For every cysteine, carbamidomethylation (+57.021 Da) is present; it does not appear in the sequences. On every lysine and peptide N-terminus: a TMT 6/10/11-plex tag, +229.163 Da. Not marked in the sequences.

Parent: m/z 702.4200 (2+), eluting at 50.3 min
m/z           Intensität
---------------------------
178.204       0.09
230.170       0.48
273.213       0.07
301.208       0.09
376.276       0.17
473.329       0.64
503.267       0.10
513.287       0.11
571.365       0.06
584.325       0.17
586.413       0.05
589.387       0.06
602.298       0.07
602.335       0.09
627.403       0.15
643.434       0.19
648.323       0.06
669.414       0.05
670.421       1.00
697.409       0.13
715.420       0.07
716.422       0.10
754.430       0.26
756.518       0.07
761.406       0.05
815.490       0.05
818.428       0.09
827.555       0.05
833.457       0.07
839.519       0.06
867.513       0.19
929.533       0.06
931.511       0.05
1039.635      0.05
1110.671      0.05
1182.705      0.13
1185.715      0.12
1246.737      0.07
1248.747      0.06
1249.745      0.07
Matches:
1) AM[Oxidation]EAIGLPK - 99%
Modified residues: oxidation on M2 | Molecular formula: C57[13C]8H112N12[15N]2O17S | Error: -0.4 ppm | Explained intensity: 72% | Cleavages seen: 7 of 8 | From protein: Ras GTPase-activating-like protein IQGAP2 (Iqgap2, Q3UQ44) | Position in protein: 119-127 | Species: Mus musculus
Fragment assignments: cleaved tag 230.17; a1 273.21; b1 301.21; y1 376.28; y2 473.33; b3-CH4SO 513.29; b4-CH4SO 584.33; y3 586.41; y4 643.43; b4 648.32; prec-CH4SO 2+ 670.42; b5-CH4SO 697.41; b6-CH4SO 754.43; y5 756.52; b5 761.41; b6 818.43; y6 827.56; b7-CH4SO 867.51; b7 931.51; y8-CH4SO 1039.64
Another precursor seems to contribute: SGEVLVNVK, 2+, precursor 701.94. Ions: b3 503.27; y3 589.39; b4 602.34; b5 715.42

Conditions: Organism of origin: Mus musculus. Conditions of this sample: run type: fraction series; material: liver; genotype: Hlcs floxed; time: 24 h fasted; tmt mix: eGFP-injected control and iCre-injected Hlcs liver knockout; fraction: 5. Protease: trypsin. Instrument and fragmentation method: Orbitrap Fusion Lumos, HCD.